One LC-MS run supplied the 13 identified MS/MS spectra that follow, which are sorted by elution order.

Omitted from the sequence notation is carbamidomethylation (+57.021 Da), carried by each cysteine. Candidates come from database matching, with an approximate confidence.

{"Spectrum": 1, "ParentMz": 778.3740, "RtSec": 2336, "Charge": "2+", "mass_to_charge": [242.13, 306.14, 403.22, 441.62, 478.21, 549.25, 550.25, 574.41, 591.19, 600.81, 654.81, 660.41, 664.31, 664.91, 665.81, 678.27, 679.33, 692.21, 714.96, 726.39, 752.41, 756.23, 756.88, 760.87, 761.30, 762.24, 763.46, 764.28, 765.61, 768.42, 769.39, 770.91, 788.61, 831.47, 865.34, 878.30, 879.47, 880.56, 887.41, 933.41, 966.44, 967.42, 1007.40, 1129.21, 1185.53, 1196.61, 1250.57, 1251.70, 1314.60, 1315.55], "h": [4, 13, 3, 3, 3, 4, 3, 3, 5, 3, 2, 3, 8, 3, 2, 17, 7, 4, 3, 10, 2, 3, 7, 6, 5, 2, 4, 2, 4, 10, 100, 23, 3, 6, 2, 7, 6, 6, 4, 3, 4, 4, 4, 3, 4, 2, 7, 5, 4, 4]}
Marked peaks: 306.14: y2; 549.25: y4; 678.27: y5; 1185.53: y10; 1314.60: y11; 242.13: b2; 591.19: b5; 692.21: b6; 763.46: b7; 878.30: b8; 1007.40: b9; 1250.57: b11; 574.41: b5-NH3; 664.31: a6; 769.39: parent-H2O^2; 679.33: y5 13C; 1251.70: b11 13C
Best match: LKEGYTADENEMR
Reliability: 0.99
Other contenders: none close
Calculated monoisotopic mass: 1554.6984 Da | Bonds covered: 8 of 12

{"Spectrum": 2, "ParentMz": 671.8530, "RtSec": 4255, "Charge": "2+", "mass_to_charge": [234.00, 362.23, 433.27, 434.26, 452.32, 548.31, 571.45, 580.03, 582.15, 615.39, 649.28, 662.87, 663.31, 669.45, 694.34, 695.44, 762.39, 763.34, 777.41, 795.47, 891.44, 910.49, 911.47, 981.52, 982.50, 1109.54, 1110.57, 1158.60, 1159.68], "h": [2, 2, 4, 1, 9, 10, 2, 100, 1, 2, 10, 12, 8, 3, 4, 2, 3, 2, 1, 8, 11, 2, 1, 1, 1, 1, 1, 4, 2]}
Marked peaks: 362.23: y3; 433.27: y4; 548.31: y5; 649.28: y6; 762.39: y7; 891.44: y8; 1158.60: y11; 580.03: y11^2; 452.32: b5; 694.34: b7; 795.47: b8; 910.49: b9; 981.52: b10; 1109.54: b11; 777.41: b8-H2O; 662.87: parent-H2O^2; 695.44: b7 13C; 763.34: y7 13C; 911.47: b9 13C; 1110.57: b11 13C; 1159.68: y11 13C
Best match: IAPGIEITDAQSK
Reliability: 0.99
Other contenders: none close
Calculated monoisotopic mass: 1341.7140 Da | Bonds covered: 8 of 12

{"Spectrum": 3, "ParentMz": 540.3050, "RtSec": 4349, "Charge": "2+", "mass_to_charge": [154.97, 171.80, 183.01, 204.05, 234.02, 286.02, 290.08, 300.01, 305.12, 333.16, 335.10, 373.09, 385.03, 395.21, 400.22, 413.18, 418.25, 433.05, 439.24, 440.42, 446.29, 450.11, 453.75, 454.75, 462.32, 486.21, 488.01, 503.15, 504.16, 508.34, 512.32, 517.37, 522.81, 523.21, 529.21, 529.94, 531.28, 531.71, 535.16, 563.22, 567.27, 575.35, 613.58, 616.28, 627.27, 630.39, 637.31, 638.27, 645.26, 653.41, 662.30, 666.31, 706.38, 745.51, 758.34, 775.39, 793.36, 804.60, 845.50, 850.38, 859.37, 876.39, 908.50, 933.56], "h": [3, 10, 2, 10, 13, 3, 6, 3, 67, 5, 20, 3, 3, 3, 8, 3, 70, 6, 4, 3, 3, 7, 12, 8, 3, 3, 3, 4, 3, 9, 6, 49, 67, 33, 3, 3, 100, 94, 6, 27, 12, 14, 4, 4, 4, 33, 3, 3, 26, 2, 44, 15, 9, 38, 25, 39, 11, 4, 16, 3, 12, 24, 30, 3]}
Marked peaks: 204.05: y2; 305.12: y3; 418.25: y4; 517.37: y5; 630.39: y6; 745.51: y7; 908.50: y8; 335.10: b3; 450.11: b4; 563.22: b5; 662.30: b6; 775.39: b7; 876.39: b8; 933.56: b9; 400.22: y4-H2O; 154.97: b2-NH3; 433.05: b4-NH3; 645.26: b6-NH3; 758.34: b7-NH3; 859.37: b8-NH3; 531.28: parent-H2O^2
Best match: GNYDLVITGK
Reliability: 0.99
Other contenders: none close
Calculated monoisotopic mass: 1078.5659 Da | Bonds covered: 8 of 9

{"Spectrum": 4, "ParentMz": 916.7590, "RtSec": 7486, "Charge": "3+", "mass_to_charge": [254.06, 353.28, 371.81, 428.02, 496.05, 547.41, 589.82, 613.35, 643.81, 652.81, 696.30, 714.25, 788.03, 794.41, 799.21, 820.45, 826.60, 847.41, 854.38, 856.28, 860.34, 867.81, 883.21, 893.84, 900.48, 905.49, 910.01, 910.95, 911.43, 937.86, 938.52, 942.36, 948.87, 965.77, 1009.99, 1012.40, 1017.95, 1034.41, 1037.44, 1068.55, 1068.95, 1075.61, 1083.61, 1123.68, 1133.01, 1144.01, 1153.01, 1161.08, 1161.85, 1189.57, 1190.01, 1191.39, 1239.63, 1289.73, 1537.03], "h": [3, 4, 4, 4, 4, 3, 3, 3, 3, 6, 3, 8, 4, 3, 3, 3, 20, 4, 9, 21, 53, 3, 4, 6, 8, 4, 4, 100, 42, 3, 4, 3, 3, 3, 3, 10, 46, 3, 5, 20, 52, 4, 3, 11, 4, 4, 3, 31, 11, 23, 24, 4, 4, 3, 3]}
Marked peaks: 900.48: y8; 652.81: y11^2; 937.86: y15^2; 1068.95: y17^2; 1161.08: y19^2; 1190.01: y20^2; 826.60: y21^3; 1289.73: y22^2; 428.02: b5; 613.35: b7; 1037.44: b10; 1083.61: b19^2; 1012.40: y9-NH3; 847.41: y14-H2O^2; 254.06: b3-H2O; 353.28: b4-H2O; 714.25: y6 or b8; 854.38: y22-H2O^3 or y22-NH3^3; 856.28: y14^2 or b9-H2O; 860.34: b15^2 or y22^3; 1017.95: y16^2 or b18^2; 910.95: parent-H2O^3
Best match: AVTVGGQTCYPFYQFEGEMPNKPK
Reliability: 0.90
Other contenders: none close
Calculated monoisotopic mass: 2747.2724 Da | Bonds covered: 10 of 23

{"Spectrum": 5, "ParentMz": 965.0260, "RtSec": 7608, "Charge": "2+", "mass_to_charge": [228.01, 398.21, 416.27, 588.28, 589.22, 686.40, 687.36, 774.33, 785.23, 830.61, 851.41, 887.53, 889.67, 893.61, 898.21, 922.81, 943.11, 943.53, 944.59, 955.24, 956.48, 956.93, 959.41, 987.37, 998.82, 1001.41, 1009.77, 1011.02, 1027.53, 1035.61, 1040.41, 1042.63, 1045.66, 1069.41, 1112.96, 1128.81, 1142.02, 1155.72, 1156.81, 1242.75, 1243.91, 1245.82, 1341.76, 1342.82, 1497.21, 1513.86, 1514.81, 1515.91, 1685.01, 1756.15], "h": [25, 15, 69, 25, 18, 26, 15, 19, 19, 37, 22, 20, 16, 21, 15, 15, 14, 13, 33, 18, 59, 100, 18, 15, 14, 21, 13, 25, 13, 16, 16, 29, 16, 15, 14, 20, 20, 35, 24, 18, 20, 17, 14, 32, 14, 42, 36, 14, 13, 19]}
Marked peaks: 416.27: y4; 588.28: y6; 687.36: y7; 774.33: y8; 887.53: y9; 1243.91: y13; 851.41: y17^2; 686.40: b6; 943.53: b9; 1042.63: b10; 1155.72: b11; 1242.75: b12; 1341.76: b13; 1513.86: b15; 398.21: y4-H2O; 956.48: parent-H2O^2; 956.93: parent-NH3^2; 1156.81: b11 13C; 1514.81: b15 13C
Best match: KVELSETGVVLSVGDGIAR
Reliability: 0.90
Other contenders: none close
Calculated monoisotopic mass: 1928.0579 Da | Bonds covered: 8 of 18

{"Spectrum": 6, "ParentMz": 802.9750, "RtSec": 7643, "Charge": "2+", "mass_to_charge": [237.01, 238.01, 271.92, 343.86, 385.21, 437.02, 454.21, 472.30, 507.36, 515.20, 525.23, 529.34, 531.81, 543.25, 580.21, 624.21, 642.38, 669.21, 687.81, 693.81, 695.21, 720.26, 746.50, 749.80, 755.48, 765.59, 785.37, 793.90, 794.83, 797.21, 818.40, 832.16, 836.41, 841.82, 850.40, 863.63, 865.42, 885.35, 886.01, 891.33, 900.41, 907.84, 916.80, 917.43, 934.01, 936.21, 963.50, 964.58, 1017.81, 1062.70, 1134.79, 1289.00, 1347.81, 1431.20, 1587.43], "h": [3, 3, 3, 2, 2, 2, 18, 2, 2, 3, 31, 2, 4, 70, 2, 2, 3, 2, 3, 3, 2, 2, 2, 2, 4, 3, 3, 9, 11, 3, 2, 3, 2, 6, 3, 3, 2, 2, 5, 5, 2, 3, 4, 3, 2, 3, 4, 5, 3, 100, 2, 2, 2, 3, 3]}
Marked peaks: 642.38: y6; 755.48: y7; 1062.70: y10; 531.81: y10^2; 385.21: b4; 472.30: b5; 543.25: b6; 850.40: b9; 963.50: b10; 454.21: b5-H2O; 525.23: b6-H2O; 515.20: a6; 793.90: parent-H2O^2; 794.83: parent-NH3^2
Best match: LAEASAPPILPVEIGK
Reliability: 0.90
Other contenders: none close
Calculated monoisotopic mass: 1603.9185 Da | Bonds covered: 5 of 15

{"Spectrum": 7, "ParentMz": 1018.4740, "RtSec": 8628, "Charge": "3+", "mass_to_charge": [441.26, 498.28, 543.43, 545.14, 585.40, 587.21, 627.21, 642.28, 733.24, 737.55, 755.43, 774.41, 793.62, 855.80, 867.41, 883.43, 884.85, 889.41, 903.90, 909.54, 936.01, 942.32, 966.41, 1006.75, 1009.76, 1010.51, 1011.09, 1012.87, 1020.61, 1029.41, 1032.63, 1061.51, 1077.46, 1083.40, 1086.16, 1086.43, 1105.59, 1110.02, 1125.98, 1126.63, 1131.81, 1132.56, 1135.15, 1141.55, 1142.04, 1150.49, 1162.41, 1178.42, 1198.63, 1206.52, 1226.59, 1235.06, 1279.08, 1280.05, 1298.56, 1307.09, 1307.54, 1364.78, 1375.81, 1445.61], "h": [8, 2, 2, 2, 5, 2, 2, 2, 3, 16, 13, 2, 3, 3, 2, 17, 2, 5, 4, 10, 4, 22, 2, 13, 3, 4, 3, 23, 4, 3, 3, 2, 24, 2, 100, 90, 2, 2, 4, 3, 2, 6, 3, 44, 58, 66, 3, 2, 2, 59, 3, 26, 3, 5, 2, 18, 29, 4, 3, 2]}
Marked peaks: 1032.63: y8; 1226.59: y10; 1086.16: y20^2; 1150.49: y21^2; 1206.52: y22^2; 1235.06: y23^2; 1307.54: y25^2; 909.54: y26^3; 441.26: b4; 498.28: b5; 642.28: b7; 755.43: b8; 883.43: b9; 737.55: b8-H2O; 1020.61: b11-NH3; 1077.46: y20-NH3^2 or y20-H2O^2; 1012.87: parent-H2O^3
Best match: DIVLGSGIQPGDTITTGSDGHVQWMTPDR
Reliability: 0.90
Other contenders: none close
Calculated monoisotopic mass: 3052.4560 Da | Bonds covered: 9 of 28

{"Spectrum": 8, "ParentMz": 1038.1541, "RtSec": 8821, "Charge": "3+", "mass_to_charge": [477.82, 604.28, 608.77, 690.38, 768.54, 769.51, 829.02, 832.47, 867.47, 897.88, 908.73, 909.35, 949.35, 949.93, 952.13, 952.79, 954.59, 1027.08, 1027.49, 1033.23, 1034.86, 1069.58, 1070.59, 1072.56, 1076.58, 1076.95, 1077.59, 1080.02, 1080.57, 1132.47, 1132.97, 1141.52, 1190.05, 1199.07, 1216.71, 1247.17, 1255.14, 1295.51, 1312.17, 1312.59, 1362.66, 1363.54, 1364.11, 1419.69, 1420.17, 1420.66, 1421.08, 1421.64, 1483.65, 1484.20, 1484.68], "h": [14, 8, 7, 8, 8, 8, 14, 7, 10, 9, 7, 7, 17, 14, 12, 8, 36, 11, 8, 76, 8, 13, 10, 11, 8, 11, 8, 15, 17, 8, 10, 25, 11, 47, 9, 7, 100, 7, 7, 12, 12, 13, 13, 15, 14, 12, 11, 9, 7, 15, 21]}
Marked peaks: 768.54: y6; 954.59: y8; 477.82: y8^2; 1069.58: y9; 1216.71: y10; 608.77: y10^2; 690.38: y11^2; 829.02: y13^2; 897.88: y14^2; 1076.95: y17^2; 1255.14: y20^2; 908.73: y22^3; 604.28: b5; 832.47: b7; 949.35: b15^2; 1080.02: b17^2; 1363.54: b22^2; 909.35: b22^3; 1419.69: b23^2; 1483.65: b24^2; 1072.56: b9-H2O; 867.47: y7 or b14^2; 1070.59: y9 13C
Best match: LFETIIDEEQTHYNYFDSVNEHIQK
Reliability: 0.99
Other contenders: none close
Calculated monoisotopic mass: 3111.4462 Da | Bonds covered: 14 of 24

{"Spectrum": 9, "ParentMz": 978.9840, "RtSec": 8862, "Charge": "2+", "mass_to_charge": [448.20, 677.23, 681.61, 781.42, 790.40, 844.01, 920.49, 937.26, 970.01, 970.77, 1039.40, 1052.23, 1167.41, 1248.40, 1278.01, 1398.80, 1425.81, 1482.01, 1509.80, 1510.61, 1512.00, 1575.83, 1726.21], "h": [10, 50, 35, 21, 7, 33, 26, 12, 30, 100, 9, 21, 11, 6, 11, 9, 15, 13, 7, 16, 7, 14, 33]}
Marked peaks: 448.20: y4; 677.23: y6; 790.40: y7; 781.42: b7; 1167.41: b10; 1509.80: b13; 970.01: parent-H2O^2; 970.77: parent-NH3^2
Best match: GITNFFTQEEITQTLSK
Reliability: 0.90
Other contenders: none close
Calculated monoisotopic mass: 1955.9840 Da | Bonds covered: 4 of 16

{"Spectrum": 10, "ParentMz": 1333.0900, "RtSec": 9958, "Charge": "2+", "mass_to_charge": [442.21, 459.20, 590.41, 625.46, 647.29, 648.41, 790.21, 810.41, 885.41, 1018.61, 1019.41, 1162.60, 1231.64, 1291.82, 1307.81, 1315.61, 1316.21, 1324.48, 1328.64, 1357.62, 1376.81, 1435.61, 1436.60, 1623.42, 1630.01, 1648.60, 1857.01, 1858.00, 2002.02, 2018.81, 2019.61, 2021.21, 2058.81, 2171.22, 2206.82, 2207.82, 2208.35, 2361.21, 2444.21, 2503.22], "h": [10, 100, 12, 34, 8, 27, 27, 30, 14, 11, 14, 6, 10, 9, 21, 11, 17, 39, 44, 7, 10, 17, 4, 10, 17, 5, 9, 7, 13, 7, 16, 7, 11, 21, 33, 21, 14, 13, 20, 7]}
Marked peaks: 459.20: y5; 590.41: y6; 647.29: y7; 810.41: y8; 1162.60: y22^2; 1018.61: b9; 1291.82: b11; 1435.61: b13; 2018.81: b18; 2206.82: b20; 2361.21: b22; 442.21: y5-NH3; 1357.62: y14-NH3; 2444.21: b23-H2O; 1324.48: parent-H2O^2; 1436.60: b13 13C; 2207.82: b20 13C
Best match: LVEDGVLEYWSSGSTTMYGMPGTGK
Reliability: 0.90
Other contenders: none close
Calculated monoisotopic mass: 2664.2088 Da | Bonds covered: 9 of 24

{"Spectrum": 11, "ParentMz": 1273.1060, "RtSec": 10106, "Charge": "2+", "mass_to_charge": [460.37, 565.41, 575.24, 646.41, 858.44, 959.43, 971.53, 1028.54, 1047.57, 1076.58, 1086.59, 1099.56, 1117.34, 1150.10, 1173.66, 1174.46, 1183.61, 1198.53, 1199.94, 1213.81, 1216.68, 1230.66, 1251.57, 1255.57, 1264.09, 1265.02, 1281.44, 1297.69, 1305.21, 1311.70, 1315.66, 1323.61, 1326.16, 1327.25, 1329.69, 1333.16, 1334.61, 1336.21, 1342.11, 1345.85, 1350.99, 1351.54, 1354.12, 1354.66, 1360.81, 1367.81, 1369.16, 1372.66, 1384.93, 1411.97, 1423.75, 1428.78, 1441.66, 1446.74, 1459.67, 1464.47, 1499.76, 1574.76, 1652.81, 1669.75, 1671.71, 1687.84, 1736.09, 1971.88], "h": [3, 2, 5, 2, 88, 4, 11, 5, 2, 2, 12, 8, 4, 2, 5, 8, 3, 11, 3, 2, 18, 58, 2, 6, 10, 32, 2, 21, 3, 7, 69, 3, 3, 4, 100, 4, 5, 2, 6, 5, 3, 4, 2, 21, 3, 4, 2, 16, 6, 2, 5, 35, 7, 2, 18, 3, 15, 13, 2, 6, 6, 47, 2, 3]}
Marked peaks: 460.37: y4; 575.24: y5; 646.41: y6; 858.44: y8; 971.53: y9; 1086.59: y10; 1173.66: y11; 1230.66: y12; 1329.69: y13; 1428.78: y14; 1499.76: y15; 1216.68: b11; 1315.66: b12; 1372.66: b13; 1459.67: b14; 1574.76: b15; 1687.84: b16; 1311.70: y13-H2O; 1028.54: b9-H2O; 1099.56: b10-H2O; 1198.53: b11-H2O; 1297.69: b12-H2O; 1354.66: b13-H2O; 1441.66: b14-H2O; 1669.75: b16-H2O; 1264.09: parent-H2O^2; 1265.02: parent-NH3^2
Best match: TFFNACAYAAVVGSDIPDADLEAK
Reliability: 0.90
Other contenders: none close
Calculated monoisotopic mass: 2544.1843 Da | Bonds covered: 11 of 23

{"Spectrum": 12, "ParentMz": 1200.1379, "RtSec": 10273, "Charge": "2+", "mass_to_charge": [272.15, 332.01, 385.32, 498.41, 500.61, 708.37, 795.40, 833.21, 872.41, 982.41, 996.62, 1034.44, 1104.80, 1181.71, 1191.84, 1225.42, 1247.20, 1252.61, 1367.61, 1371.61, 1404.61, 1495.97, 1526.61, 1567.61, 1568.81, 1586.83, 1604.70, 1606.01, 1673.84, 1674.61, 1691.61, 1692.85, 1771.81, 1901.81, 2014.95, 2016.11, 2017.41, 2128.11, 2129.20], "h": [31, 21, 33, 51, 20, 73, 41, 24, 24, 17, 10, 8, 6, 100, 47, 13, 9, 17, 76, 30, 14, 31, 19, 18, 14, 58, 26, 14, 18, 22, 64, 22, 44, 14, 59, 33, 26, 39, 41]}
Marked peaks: 272.15: y2; 385.32: y3; 498.41: y4; 708.37: y6; 795.40: y7; 1181.71: y11; 1252.61: y12; 1495.97: y14; 833.21: b8; 1404.61: b14; 1604.70: b16; 1691.61: b17; 1901.81: b19; 2014.95: b20; 2128.11: b21; 1586.83: b16-H2O; 1673.84: b17-H2O; 1674.61: b17-NH3; 1771.81: b18-NH3; 2016.11: b20 13C; 2129.20: b21 13C
Best match: FSEVLGSLAENAGEEASPLLIPR
Reliability: 0.90
Other contenders: none close
Calculated monoisotopic mass: 2398.2380 Da | Bonds covered: 10 of 22

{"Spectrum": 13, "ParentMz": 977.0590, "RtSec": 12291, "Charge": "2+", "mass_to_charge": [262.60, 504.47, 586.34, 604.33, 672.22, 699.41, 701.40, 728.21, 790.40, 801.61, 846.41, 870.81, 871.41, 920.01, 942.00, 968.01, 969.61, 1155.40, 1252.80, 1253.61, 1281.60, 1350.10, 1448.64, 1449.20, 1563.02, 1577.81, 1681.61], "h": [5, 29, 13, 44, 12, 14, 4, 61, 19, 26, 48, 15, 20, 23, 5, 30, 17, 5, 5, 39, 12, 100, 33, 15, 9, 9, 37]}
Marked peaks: 699.41: y7; 1252.80: y12; 1350.10: y13; 1448.64: y14; 1577.81: y15; 846.41: y16^2; 604.33: b5; 701.40: b6; 586.34: b5-H2O; 968.01: parent-H2O^2
Best match: MMIEVPEPIITGALLLGR
Reliability: 0.90
Other contenders: none close
Calculated monoisotopic mass: 1952.0839 Da | Bonds covered: 6 of 17

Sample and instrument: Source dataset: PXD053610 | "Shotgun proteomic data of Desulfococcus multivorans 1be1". This one is from Desulfococcus multivorans DSM 2059. Experimental condition: strain: 1be1 (DSM 2059); material: cells; extract: whole-cell lysate, tryptic digest (soluble proteins, shotgun). The digesting enzyme was trypsin. Tandem mass spectra were obtained on Bruker Daltonics amaZon series. Fragment m/z values are accurate only to about 0.5.